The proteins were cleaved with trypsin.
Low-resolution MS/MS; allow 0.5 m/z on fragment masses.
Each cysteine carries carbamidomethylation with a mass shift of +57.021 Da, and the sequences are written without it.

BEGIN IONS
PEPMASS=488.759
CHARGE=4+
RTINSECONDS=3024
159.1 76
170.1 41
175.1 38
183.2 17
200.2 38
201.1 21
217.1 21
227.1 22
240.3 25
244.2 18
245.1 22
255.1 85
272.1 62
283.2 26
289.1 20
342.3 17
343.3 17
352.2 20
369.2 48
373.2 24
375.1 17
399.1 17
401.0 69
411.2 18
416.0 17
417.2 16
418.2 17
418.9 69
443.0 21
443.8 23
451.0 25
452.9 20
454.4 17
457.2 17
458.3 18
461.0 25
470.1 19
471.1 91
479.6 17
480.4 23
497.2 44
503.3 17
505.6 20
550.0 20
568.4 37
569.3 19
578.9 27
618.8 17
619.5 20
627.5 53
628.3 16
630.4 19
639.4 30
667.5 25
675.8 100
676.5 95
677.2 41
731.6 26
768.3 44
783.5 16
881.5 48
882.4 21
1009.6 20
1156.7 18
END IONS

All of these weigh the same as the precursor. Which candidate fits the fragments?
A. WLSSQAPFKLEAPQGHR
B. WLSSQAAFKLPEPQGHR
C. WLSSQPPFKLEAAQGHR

WLSSQPPFKLEAAQGHR, listed as C.

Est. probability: 99%
Assignments: y12^2 675.8 | W immonium 159.1 | y11^3 418.9 | a2 272.1 | y11^2 627.5 | y3 369.2 | y8 881.5 | y7 768.3 | y4 497.2 | y1 175.1 | y5 568.4 | y6 639.4 | y10^2 578.9 | y8 isotope 882.4 | y9 1009.6 | y3-NH3 352.2 | y9^2 505.6 | y10 1156.7 | y14^2 or b14-H2O^2 783.5